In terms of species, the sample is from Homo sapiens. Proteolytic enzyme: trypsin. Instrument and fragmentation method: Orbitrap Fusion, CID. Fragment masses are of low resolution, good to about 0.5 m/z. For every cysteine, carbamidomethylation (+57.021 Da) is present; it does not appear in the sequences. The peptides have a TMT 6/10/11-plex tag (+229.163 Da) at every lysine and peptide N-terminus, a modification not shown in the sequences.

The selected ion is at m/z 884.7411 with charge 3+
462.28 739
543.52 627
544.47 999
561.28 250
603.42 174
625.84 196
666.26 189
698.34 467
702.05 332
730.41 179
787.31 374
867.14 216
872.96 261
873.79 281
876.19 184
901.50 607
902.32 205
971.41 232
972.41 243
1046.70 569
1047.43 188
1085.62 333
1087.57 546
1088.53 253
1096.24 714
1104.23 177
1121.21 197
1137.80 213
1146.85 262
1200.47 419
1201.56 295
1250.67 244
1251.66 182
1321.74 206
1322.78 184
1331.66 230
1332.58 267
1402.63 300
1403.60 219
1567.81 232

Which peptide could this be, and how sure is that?
SEGGLGGNWYAMDNSGEHVTWR (0.99)

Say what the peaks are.
462.28 y3; 561.28 y4; 698.34 y5; 971.41 y8; 1085.62 y9; 543.52 y9^2; 1200.47 y10; 1331.66 y11; 666.26 y11^2; 1402.63 y12; 702.05 y12^2; 1047.43 y18^2; 1104.23 y20^2; 730.41 b6; 787.31 b7; 901.50 b8; 1087.57 b9; 1250.67 b10; 625.84 b10^2; 1321.74 b11; 1567.81 b13; 1046.70 b18^2; 1096.24 b19^2; 1146.85 b20^2; 1137.80 b20-H2O^2; 876.19 b15-H2O^2 or y14^2; 902.32 b8 13C; 1088.53 b9 13C; 1201.56 y10 13C; 1251.66 b10 13C; 1322.78 b11 13C; 1403.60 y12 13C